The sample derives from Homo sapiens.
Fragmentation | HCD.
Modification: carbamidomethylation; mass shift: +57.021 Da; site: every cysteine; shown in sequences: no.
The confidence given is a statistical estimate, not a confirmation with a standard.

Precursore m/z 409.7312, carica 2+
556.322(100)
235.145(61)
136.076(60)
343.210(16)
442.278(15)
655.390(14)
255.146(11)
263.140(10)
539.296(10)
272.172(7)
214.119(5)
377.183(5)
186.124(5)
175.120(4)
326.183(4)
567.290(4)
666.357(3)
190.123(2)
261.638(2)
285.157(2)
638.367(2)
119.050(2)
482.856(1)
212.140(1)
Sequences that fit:
- YVNVAPR, probability 0.99
PTMs: none; Chemical formula: C37H59N11O10; Calculated monoisotopic mass: 817.4446 Da; Error: +3.9 ppm; Share of listed intensity explained: 96%; Organism: Homo sapiens; Measured neutral mass: 817.448 Da; Order not shown by the fragments: none
Fragment ions: 136.076 -> imm Y | 175.120 -> y1 | 186.124 -> VN-CO internal | 214.119 -> VN internal | 235.145 -> a2 | 255.146 -> y2-NH3 | 263.140 -> b2 | 272.172 -> y2 | 285.157 -> NVA internal | 326.183 -> y3-NH3 | 343.210 -> y3 | 377.183 -> b3 | 442.278 -> y4 | 539.296 -> y5-NH3 | 556.322 -> y5 | 638.367 -> y6-NH3 | 655.390 -> y6